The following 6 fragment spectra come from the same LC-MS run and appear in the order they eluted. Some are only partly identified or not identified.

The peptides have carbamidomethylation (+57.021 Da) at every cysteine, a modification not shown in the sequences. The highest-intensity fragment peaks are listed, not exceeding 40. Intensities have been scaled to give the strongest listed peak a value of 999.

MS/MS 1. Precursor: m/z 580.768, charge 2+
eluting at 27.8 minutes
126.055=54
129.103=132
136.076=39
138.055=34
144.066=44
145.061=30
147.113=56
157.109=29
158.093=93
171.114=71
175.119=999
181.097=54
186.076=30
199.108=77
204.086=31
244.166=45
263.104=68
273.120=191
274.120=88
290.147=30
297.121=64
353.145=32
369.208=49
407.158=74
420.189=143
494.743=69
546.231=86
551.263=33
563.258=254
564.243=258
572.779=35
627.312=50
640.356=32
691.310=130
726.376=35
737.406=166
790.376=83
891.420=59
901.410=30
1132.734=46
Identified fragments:
147.113  y1 +K
244.166  y2 +P
691.310  y6
790.376  y7 +V
891.420  y8 +T
494.743  y9++ +P
129.103  y1-H2O
627.312  y6-CH4SO
726.376  y7-CH4SO
353.145  b4-H2O
145.061  a2
Top candidate: GDPTVGEM[Oxidation]NPK [0.90]
PTMs: oxidation on M8
Chemical formula: C47H77N13O19S
Monoisotopic mass: 1159.5179 Da
Cleavage: one end was not made by the enzyme

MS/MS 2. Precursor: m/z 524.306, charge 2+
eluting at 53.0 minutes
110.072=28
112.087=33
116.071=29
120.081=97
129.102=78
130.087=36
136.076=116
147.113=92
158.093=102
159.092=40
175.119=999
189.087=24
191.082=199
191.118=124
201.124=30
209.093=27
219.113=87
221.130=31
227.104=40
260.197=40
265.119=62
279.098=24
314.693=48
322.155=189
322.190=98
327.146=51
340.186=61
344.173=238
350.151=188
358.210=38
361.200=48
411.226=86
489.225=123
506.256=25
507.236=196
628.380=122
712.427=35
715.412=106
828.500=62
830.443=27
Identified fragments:
175.119  y1 +R
628.380  y5
314.693  y5++
715.412  y6 +S
358.210  y6++
828.500  y7 +L
219.113  b2 +AF
158.093  y1-NH3
191.118  a2
201.124  int(LS)
112.087  immonium R-NH3
120.081  immonium F
Top candidate: AFLSPIKDR via the M+1 peak [0.98]
PTMs: none
Chemical formula: C48H79N13O13
Monoisotopic mass: 1045.5920 Da
From protein: Glucose-methanol-choline oxidoreductase N-terminal domain-containing protein (101741674, A0A8R2R0S0)

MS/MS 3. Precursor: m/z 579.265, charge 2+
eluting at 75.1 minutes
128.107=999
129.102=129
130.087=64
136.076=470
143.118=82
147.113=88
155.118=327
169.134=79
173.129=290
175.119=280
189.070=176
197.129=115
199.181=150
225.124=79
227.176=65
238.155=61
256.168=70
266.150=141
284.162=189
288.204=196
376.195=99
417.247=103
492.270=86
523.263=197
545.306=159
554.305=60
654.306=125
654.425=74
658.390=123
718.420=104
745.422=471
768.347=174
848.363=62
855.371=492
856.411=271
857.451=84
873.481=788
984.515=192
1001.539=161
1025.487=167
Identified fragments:
175.119  y1 +R
376.195  y3 +SN
523.263  y4 +F
654.306  y5 +M
768.347  y6 +N
1025.487  y9 +GIS
189.070  b2 +MG
Top candidate: MGISNMFSNR via the M+1 peak [0.99]
PTMs: none
Chemical formula: C47H77N15O15S2
Monoisotopic mass: 1155.5165 Da

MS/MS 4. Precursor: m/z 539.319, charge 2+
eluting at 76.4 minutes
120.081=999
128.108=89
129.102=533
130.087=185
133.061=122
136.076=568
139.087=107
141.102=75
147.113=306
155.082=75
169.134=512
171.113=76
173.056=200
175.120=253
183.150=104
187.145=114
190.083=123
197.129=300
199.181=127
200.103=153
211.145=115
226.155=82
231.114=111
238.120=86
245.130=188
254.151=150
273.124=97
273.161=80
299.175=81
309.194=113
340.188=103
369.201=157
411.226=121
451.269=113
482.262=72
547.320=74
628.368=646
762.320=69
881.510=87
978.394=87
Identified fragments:
147.113  y1 +K
628.368  y6
881.510  y9 +GPV
197.129  b2 +[Delta:H(2)C(2)]-LG
254.151  b3 +G
547.320  b6 +PVP
129.102  y1-H2O
130.087  y1-NH3
169.134  a2
226.155  a3
340.188  int(PLE)
411.226  int(PLEA)
482.262  int(PLEAA)
Top candidate: [Delta:H(2)C(2)]-LGGPVPLEAAK [0.85]
PTMs: an acetaldehyde adduct on the N-terminus
Monoisotopic mass: 1076.6230 Da

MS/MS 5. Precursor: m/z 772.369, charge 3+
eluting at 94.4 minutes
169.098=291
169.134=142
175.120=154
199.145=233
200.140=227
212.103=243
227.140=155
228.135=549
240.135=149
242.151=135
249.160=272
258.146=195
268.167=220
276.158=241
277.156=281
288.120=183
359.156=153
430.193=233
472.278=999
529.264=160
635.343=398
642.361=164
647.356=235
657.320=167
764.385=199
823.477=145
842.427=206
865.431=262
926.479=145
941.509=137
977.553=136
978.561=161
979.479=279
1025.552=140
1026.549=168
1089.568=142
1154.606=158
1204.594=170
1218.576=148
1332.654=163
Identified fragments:
276.158  y2 +EK
472.278  y4 +PV
635.343  y5 +Y
764.385  y6 +E
865.431  y7 +T
979.479  y8 +N
359.156  b4
430.193  b5 +A
529.264  b6 +V
657.320  b7 +Q
258.146  y2-H2O
288.120  int(ATD)
Top candidate: AATDAVQVFGGN[Deamidated]GFNTEYPVEK [0.75]; alternatively AATDAVQVFGGNGFNTEYPVEK via the M+1 peak [0.05]
A deamidated peptide is hard to tell from a heavier isotope of the unmodified one.

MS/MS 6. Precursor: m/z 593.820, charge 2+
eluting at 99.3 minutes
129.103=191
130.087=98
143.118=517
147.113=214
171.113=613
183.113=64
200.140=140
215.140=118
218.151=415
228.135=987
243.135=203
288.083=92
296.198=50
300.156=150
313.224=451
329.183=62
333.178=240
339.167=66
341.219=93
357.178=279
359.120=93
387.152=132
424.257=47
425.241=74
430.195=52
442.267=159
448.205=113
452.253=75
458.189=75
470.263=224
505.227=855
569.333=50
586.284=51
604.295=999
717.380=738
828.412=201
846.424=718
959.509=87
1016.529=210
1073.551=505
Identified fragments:
147.113  y1 +K
218.151  y2 +A
333.178  y3 +D
448.205  y4 +D
505.227  y5 +G
604.295  y6 +V
717.380  y7 +I
846.424  y8 +E
959.509  y9 +L
1016.529  y10 +G
1073.551  y11 +G
171.113  b2 +LG
228.135  b3 +G
341.219  b4 +L
470.263  b5 +E
129.103  y1-H2O
130.087  y1-NH3
430.195  y4-H2O
586.284  y6-H2O
828.412  y8-H2O
452.253  b5-H2O
143.118  a2
200.140  a3
313.224  a4
442.267  a5
215.140  int(LE-CO)
243.135  int(LE)
288.083  int(GDD)
300.156  int(GLE)
357.178  int(GGLE)
359.120  int(GDDA)
387.152  int(VGDD)
Top candidate: LGGLEIVGDDAK [0.99]
PTMs: none
Chemical formula: C51H87N13O19
Monoisotopic mass: 1185.6241 Da
Cleavage: one end was not made by the enzyme

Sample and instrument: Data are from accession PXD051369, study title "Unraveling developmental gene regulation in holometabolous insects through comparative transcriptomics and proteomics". The sample was prepared from Bombyx mori. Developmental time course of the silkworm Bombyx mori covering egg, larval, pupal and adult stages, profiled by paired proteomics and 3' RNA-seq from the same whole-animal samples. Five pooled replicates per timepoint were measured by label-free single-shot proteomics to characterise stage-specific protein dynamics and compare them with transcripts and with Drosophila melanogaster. Recorded for this sample: material: whole animal; time: pupa, day 3 post-pupation; stage: pupa. Protein cleavage by trypsin. Spectra were recorded on Orbitrap Exploris 480 using HCD fragmentation.